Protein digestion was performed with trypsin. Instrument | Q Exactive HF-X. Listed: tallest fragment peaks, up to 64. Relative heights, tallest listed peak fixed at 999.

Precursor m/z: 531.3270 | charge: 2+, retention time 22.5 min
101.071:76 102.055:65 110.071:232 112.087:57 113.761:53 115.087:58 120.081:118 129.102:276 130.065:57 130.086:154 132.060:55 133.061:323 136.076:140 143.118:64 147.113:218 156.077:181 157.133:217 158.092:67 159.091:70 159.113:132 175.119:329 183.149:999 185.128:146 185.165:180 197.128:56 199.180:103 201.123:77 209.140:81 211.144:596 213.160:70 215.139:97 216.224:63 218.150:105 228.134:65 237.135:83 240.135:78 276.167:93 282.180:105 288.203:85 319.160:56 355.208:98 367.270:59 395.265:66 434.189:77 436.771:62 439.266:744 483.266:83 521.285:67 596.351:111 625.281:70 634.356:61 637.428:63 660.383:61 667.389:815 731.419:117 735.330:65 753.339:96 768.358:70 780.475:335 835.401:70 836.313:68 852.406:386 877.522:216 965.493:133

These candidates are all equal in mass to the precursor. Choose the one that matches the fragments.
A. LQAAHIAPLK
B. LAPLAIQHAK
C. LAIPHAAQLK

It's B: LAPLAIQHAK.

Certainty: 0.99
Fragment assignments:
y1	147.113
y2	218.150
y3	355.208
y4	483.266
y5	596.351
y6	667.389
y7	780.475
y8	877.522
y8 2+	439.266
b2	185.128
b3	282.180
b4	395.265
y1-H2O	129.102
y1-NH3	130.086
y2-NH3	201.123
a2	157.133
a4	367.270
PLAIQH internal	660.383
imm. Q	101.071
imm. H	110.071